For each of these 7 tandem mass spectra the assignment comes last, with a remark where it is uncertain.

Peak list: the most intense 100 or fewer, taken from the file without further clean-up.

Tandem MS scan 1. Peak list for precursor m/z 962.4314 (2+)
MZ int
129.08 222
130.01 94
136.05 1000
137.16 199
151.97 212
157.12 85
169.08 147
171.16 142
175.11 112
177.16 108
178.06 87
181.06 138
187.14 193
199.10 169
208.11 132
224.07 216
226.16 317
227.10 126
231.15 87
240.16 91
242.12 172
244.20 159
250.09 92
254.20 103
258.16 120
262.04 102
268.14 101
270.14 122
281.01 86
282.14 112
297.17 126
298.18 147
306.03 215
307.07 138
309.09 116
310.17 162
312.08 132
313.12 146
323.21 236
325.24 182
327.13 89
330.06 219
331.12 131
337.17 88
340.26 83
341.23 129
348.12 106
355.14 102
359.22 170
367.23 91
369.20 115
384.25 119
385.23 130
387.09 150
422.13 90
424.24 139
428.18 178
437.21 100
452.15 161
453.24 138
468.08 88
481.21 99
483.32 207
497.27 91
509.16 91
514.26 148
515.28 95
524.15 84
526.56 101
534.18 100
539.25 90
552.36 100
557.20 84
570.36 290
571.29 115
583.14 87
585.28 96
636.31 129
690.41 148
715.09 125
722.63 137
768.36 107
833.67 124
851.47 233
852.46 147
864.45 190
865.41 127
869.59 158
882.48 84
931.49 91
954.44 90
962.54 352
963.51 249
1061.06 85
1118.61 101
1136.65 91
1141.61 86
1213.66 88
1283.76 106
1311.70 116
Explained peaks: y2 +AS at 177.16 | y3 +E at 306.03 | y7 at 690.41 | b2 +KP at 226.16 | b3 +A at 297.17 | b4 +S at 384.25 | b5 +V at 483.32 | b6 +S at 570.36 | b8 +PT at 768.36 | b9 +T at 869.59 | b2-18 at 208.11 | b4-17 at 367.23 | b6-18 at 552.36 | b9-18 at 851.47 | b12-98 at 1136.65 | b6 13C at 571.29
Leading candidate: KPASVSPTTPTS[+79.9663]PTEGEAS
Assignment confidence: 85%
Alternative assignments: KPASVSPTTPT[+79.9663]SPTEGEAS (5%)
Formula: C77H127N20O35P; Intensity explained: 18%; Observed mass: 1922.848 Da; Residues the ladder does not order: K1-P2, P7-T8, P10-S12, P13-G16, A18-S19

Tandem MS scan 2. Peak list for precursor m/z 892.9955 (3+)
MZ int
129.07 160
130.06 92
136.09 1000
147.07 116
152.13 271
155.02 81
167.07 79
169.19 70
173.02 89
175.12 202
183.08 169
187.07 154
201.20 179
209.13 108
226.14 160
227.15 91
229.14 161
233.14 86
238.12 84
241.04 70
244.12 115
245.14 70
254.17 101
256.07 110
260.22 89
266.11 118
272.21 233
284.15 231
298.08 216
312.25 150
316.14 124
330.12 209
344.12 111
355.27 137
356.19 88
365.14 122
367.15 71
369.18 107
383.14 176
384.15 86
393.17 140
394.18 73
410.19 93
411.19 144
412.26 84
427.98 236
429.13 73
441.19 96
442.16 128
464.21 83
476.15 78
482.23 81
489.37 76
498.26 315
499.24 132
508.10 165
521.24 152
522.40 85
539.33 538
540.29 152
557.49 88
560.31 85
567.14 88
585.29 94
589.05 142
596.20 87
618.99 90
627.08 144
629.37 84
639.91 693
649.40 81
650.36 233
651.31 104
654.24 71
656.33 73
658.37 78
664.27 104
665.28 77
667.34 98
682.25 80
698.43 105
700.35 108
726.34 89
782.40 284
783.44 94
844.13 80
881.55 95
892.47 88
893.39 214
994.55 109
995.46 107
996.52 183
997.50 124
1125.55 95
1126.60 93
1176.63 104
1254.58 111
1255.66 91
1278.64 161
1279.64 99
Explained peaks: y1 +K at 147.07 | y2 +H at 284.15 | y3 +A at 355.27 | y5 +PS at 539.33 | y6 +Q at 667.34 | y7 +D at 782.40 | y8 +V at 881.55 | y9 +D at 996.52 | y10 +E at 1125.55 | y11 +E at 1254.58 | y17(3+) at 656.33 | b2 +EA at 201.20 | b3 +D at 316.14 | y6-18 at 649.40 | b2-18 at 183.08 | b4-18 at 411.19 | y5 13C at 540.29 | y7 13C at 783.44 | y9 13C at 997.50 | y11 13C at 1255.66
Leading candidate: EADIDS[+79.9663]S[+79.9663]DESDVEEDVDQPSAHK
Assignment confidence: 55%
Alternative assignments: EADIDSS[+79.9663]DES[+79.9663]DVEEDVDQPSAHK (25%); EADIDS[+79.9663]SDES[+79.9663]DVEEDVDQPSAHK (20%)
Observed mass: 2675.965 Da

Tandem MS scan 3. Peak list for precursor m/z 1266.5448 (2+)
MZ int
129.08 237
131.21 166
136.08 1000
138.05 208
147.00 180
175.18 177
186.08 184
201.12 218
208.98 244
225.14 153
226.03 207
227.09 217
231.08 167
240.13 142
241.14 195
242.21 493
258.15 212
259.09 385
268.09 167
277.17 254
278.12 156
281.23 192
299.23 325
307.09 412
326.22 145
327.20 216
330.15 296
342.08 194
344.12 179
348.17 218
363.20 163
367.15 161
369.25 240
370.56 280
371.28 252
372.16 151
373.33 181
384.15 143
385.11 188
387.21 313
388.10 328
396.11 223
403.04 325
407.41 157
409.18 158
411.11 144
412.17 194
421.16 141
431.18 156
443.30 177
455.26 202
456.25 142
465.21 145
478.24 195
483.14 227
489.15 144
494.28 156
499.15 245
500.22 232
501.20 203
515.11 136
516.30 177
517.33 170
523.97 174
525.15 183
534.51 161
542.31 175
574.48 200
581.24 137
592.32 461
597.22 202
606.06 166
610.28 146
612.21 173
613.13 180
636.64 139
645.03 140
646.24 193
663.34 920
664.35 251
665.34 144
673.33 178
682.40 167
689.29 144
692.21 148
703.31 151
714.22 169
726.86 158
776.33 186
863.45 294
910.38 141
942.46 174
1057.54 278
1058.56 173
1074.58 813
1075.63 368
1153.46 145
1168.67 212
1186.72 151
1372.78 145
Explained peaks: -
Leading candidate: no confident match
Observed mass: 2531.075 Da

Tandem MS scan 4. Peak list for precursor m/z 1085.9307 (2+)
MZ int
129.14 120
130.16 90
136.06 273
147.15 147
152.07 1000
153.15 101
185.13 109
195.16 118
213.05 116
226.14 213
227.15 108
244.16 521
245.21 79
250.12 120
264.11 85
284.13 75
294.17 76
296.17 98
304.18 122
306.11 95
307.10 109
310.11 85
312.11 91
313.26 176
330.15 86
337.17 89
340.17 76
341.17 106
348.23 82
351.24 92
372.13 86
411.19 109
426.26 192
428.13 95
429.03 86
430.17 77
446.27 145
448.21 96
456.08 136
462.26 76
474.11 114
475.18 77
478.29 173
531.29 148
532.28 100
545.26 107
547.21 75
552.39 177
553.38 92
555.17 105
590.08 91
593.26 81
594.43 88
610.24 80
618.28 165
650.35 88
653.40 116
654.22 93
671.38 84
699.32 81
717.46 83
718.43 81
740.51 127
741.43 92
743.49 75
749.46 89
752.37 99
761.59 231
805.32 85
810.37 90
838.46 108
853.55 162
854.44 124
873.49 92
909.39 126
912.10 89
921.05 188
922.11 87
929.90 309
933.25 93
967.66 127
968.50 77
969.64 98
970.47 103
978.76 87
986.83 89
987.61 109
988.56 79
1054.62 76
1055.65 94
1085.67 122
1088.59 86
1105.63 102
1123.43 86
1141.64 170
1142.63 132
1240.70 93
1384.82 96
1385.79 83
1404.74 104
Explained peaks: -
Leading candidate: not identified
Observed mass: 2169.847 Da

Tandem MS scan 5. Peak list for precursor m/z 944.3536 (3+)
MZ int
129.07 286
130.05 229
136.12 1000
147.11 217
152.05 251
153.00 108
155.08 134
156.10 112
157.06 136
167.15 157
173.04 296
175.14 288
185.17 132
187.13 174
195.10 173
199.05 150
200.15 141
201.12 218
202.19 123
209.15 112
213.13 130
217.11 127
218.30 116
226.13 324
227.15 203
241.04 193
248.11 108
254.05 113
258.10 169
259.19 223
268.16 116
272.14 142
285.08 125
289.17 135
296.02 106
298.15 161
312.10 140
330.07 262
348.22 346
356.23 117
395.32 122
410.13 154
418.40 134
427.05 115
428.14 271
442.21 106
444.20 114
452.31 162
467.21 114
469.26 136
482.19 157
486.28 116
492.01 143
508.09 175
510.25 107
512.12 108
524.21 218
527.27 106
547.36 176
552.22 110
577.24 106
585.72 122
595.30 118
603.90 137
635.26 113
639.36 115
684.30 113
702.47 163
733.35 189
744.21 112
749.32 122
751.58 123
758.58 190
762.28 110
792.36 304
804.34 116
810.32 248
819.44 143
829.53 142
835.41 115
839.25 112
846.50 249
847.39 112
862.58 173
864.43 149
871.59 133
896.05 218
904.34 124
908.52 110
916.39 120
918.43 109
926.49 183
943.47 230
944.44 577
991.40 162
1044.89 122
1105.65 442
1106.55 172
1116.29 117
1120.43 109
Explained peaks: -
Leading candidate: no peptide assigned
Observed mass: 2830.039 Da

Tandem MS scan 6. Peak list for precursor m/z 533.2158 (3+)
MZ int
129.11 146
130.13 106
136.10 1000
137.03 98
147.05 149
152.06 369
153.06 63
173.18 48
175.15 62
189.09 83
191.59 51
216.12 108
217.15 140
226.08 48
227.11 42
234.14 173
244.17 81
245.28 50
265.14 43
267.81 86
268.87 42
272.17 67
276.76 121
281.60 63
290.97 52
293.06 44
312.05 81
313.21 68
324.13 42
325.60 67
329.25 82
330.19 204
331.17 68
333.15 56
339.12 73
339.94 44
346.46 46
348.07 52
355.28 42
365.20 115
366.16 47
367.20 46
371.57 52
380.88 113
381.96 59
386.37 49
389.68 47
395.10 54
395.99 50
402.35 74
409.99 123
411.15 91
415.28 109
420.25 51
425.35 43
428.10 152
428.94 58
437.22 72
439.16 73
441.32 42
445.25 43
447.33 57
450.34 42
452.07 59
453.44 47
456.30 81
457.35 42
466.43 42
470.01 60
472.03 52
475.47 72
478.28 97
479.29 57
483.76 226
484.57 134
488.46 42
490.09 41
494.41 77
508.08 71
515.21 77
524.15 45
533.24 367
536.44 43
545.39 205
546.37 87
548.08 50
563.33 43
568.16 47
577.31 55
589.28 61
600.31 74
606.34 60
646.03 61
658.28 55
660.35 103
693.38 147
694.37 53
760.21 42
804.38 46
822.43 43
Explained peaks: y1 +K at 147.05 | y2 +S at 234.14 | y3 +M at 365.20 | y4 +L at 478.28 | y5 +Q at 606.34 | y6 +S at 693.38 | y7 +E at 822.43 | b2 +SR at 244.17 | y1-18 at 129.11 | y2-17 at 217.15 | y10-98(2+) at 545.39 | b5-98 at 577.31 | a2 or y2-18 at 216.12 | y6 13C at 694.37
Leading candidate: SRS[+79.9663]PS[+79.9663]TESQLMSK
Assignment confidence: 65%
Alternative assignments: SRS[+79.9663]PST[+79.9663]ESQLMSK (20%); SRSPS[+79.9663]T[+79.9663]ESQLMSK (5%)
Observed mass: 1596.626 Da

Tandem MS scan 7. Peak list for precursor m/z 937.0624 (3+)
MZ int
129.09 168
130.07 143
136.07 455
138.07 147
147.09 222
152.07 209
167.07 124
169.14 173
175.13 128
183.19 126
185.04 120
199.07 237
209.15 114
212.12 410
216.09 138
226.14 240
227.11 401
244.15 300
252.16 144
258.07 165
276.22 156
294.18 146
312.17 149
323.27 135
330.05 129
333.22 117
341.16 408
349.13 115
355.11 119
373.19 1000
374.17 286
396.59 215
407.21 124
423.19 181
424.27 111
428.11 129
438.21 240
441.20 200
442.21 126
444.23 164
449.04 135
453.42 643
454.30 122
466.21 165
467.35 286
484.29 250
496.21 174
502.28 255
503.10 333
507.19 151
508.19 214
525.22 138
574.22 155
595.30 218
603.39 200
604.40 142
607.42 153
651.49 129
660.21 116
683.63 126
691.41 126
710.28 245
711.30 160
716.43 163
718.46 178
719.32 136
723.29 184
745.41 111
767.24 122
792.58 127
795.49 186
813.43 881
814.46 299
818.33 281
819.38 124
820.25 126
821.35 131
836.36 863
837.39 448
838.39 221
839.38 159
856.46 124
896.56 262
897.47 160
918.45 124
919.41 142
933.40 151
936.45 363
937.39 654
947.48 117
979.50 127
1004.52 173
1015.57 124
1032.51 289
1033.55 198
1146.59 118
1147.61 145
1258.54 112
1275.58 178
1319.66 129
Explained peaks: -
Leading candidate: no reliable match
Observed mass: 2808.165 Da

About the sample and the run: Taxon: Mus musculus. Spectra were acquired on Orbitrap Fusion Lumos. Fragments were measured at unit resolution, so match them within 0.5 m/z.